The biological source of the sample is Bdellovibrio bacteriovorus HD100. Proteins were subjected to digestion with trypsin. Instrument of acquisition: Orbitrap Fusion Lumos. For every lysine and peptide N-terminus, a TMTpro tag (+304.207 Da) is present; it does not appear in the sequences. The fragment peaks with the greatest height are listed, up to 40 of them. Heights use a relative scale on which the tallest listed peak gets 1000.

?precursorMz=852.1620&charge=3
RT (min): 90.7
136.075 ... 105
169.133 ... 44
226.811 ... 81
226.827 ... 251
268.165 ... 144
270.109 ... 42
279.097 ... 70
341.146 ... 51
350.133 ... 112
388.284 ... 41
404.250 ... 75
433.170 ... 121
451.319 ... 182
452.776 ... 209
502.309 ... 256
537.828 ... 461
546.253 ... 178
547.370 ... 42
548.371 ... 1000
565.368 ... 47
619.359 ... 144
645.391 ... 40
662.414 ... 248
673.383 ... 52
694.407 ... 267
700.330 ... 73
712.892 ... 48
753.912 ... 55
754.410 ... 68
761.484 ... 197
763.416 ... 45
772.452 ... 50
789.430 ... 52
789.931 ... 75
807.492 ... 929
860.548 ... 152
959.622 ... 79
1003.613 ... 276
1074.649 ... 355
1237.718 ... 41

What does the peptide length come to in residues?
The peptide has 18 residues.

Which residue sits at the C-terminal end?
K, lysine.

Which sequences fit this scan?
- FLELPVAYDATAVVVNPK (prob. 99%)

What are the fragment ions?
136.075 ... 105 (Imm-Y)
169.133 ... 44 (?)
226.811 ... 81 (?)
226.827 ... 251 (?)
268.165 ... 144 (internal-PVA)
270.109 ... 42 (?)
279.097 ... 70 (internal-YD)
341.146 ... 51 (?)
350.133 ... 112 (internal-AYD)
388.284 ... 41 (?)
404.250 ... 75 (?)
433.170 ... 121 (?)
451.319 ... 182 (y1)
452.776 ... 209 (?)
502.309 ... 256 (?)
537.828 ... 461 (?)
546.253 ... 178 (internal-PVAYD)
547.370 ... 42 (?)
548.371 ... 1000 (y2)
565.368 ... 47 (b2)
619.359 ... 144 (?)
645.391 ... 40 (y3-NH3)
662.414 ... 248 (y3)
673.383 ... 52 (?)
694.407 ... 267 (b3)
700.330 ... 73 (?)
712.892 ... 48 (?)
753.912 ... 55 (?)
754.410 ... 68 (?)
761.484 ... 197 (y4)
763.416 ... 45 (?)
772.452 ... 50 (?)
789.430 ... 52 (?)
789.931 ... 75 (?)
807.492 ... 929 (b4)
860.548 ... 152 (y5)
959.622 ... 79 (y6)
1003.613 ... 276 (b6)
1074.649 ... 355 (b7)
1237.718 ... 41 (b8)

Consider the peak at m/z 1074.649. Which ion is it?
Identity of m/z 1074.649: b7 - the first 7 residues (FLELPVA), charge 1+.

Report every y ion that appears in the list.
y1, y2, y3, y4, y5 and y6.